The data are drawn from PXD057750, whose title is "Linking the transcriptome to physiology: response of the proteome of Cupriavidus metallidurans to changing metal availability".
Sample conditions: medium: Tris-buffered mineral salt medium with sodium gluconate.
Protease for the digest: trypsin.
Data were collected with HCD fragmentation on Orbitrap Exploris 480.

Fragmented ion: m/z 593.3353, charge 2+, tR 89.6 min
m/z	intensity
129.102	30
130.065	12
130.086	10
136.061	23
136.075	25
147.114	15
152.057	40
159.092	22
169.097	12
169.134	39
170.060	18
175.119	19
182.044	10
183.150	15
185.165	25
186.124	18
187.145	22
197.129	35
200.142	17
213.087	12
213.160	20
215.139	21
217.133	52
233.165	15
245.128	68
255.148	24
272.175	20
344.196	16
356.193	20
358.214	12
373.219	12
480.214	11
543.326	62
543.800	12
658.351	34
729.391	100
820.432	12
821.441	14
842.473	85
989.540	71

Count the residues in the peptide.
Number of residues: 11.

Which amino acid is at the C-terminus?
It is arginine (R).

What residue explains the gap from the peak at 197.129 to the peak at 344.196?
gap=147.067; residue=phenylalanine (F); residue mass=147.068

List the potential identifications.
VPFIADGLPTR
Est. probability: 99%

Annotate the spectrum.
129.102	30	unknown
130.065	12	unknown
130.086	10	unknown
136.061	23	unknown
136.075	25	unknown
147.114	15	unknown
152.057	40	unknown
159.092	22	unknown
169.097	12	unknown
169.134	39	a2
170.060	18	unknown
175.119	19	y1
182.044	10	unknown
183.150	15	unknown
185.165	25	unknown
186.124	18	unknown
187.145	22	unknown
197.129	35	b2
200.142	17	unknown
213.087	12	unknown
213.160	20	unknown
215.139	21	unknown
217.133	52	int PF-CO
233.165	15	unknown
245.128	68	int PF
255.148	24	unknown
272.175	20	unknown
344.196	16	b3
356.193	20	y3-NH3
358.214	12	int PFI
373.219	12	y3
480.214	11	unknown
543.326	62	y5
543.800	12	y10(2+)
658.351	34	y6
729.391	100	y7
820.432	12	unknown
821.441	14	unknown
842.473	85	y8
989.540	71	y9